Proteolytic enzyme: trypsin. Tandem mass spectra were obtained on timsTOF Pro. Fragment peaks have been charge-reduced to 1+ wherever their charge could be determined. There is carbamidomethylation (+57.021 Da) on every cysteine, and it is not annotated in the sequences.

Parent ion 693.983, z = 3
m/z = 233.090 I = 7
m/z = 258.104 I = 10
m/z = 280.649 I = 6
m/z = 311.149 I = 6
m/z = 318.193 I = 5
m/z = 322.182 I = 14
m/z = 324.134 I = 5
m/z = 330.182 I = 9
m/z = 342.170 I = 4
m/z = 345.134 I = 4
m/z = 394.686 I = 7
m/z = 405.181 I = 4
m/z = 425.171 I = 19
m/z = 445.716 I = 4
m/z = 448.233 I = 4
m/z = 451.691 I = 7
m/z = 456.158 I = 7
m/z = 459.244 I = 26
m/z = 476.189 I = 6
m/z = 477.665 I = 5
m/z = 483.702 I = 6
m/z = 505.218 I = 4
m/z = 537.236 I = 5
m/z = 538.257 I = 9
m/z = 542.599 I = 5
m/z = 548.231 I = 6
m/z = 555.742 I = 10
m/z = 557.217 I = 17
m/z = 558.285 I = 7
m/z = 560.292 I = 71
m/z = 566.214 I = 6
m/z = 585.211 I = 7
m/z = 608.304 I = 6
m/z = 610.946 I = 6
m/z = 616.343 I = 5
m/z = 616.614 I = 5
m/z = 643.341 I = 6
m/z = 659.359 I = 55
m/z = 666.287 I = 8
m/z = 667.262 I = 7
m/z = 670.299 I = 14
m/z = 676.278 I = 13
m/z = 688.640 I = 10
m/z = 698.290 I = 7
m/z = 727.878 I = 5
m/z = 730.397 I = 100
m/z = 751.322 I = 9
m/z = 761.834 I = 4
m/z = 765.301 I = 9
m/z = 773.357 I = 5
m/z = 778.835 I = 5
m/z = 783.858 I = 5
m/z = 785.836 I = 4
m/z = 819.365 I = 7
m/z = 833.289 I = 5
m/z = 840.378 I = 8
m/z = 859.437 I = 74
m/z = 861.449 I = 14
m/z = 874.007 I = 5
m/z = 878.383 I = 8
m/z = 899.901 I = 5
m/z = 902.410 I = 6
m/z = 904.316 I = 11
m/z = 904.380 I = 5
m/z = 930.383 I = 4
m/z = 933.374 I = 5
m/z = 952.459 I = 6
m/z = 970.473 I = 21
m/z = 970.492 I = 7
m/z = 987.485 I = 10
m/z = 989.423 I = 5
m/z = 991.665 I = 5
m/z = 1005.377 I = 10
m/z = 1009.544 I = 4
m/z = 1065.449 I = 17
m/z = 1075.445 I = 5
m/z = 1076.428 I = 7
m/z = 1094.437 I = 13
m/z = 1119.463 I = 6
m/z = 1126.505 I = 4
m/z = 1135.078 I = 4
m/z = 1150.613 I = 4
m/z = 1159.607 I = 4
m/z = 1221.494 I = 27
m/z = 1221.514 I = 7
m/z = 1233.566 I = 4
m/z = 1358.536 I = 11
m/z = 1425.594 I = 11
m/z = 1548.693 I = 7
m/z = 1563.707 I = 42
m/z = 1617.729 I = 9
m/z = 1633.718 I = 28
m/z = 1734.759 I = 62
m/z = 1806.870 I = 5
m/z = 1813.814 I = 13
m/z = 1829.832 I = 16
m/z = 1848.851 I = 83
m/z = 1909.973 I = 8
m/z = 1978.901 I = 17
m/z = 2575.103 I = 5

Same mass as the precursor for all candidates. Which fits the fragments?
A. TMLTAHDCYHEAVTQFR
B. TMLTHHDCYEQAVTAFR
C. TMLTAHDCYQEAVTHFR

The peptide is TMLTAHDCYQEAVTHFR (C).

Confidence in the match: confident, 99%
Interpreted peaks: 730.397: y6 | 859.437: y7 | 560.292: y4 | 1734.759: y14 | 659.359: y5 | 1633.718: y13 | 1221.494: b10 | 459.244: y3 | 970.473: y8-17 | 1978.901: y16 | 1829.832: y15-18 | 322.182: y2 | 1425.594: y11 | 987.485: y8 | 330.182: y5(2+) | 667.262: b11-17(2+) | 233.090: b2 | 280.649: y4(2+) | 616.614: y15(3+) | 930.383: b8